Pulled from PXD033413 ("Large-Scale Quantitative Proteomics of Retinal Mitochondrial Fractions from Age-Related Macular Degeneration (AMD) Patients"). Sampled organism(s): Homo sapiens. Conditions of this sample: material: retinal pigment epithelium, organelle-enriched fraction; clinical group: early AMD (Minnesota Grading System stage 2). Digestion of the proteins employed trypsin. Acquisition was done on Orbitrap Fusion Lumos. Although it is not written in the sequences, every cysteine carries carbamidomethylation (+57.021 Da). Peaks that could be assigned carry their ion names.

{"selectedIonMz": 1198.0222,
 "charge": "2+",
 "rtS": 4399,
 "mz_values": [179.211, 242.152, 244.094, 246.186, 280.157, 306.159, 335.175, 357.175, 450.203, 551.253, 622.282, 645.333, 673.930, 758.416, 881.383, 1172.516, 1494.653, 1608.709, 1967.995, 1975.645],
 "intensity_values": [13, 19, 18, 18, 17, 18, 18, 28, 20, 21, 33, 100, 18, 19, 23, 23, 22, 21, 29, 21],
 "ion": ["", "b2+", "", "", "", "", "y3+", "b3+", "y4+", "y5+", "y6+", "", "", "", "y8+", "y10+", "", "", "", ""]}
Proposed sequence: IQDLDTTDTGYYQCVATN(deam)GMK
Match probability: 0.90
Lower-ranked matches: none
PTMs: deamidation on N18 | Molecular formula: C100H155N25O39S2 | Monoisotopic mass: 2394.0355 Da | Mass error: -2.4 ppm | From protein: Tyrosine-protein kinase transmembrane receptor ROR2 (ROR2, Q01974) | Location: 122-142 | Protein's organism: Homo sapiens | Precursor neutral mass: 2394.030 Da | Order not shown by the fragments: I1-Q2, L4-Y11, Y12-Q13, C14-V15, G19-K21